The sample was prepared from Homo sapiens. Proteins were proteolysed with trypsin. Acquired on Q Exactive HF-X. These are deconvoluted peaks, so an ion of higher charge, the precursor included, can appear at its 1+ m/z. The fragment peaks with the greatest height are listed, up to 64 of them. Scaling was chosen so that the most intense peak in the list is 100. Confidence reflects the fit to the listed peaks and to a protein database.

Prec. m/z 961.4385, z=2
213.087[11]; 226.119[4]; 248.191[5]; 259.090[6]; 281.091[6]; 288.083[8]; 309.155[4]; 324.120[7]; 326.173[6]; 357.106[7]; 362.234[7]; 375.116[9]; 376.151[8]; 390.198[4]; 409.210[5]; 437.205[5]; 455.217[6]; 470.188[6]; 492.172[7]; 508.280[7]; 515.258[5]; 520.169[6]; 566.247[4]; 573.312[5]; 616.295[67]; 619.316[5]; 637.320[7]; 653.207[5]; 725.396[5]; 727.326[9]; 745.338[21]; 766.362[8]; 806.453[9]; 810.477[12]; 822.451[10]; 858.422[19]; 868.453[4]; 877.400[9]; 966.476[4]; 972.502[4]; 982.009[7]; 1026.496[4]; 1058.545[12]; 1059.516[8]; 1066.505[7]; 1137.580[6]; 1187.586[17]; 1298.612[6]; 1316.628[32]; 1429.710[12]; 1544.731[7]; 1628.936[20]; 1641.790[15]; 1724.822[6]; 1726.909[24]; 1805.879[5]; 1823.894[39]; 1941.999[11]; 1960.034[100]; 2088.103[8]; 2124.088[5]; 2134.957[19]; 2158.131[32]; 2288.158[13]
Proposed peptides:
1. VT[+79.9663]PDIEESLLEPENEK [almost certain, 99%]
PTMs: phosphorylation on T2 | Mass error: +1.0 ppm | Backbone bonds with an ion: 10 of 15 | Source protein: Scaffold attachment factor B2 (SAFB2, Q14151) | Position in protein: 200-215 | Taxon: Homo sapiens | Observed mass: 1920.862 Da | Order not fixed by the main ion series: V1-T2, S8-L9, P12-E13, N14-K16
Annotation: 281.09: b(2); 326.17: int PDI; 390.20: y(3); 455.22: int PDIE; 470.19: int EPEN; 508.28: b(5)-H3PO4; 616.30: y(5); 637.32: b(6)-H3PO4; 727.33: y(6)-H2O; 745.34: y(6); 766.36: b(7)-H3PO4; 858.42: y(7); 966.48: b(9)-H3PO4; 1058.55: y(9); 1187.59: y(10); 1298.61: y(11)-H2O; 1316.63: y(11); 1429.71: y(12); 1544.73: y(13); 1641.79: y(14); 1724.82: y(15)-H3PO4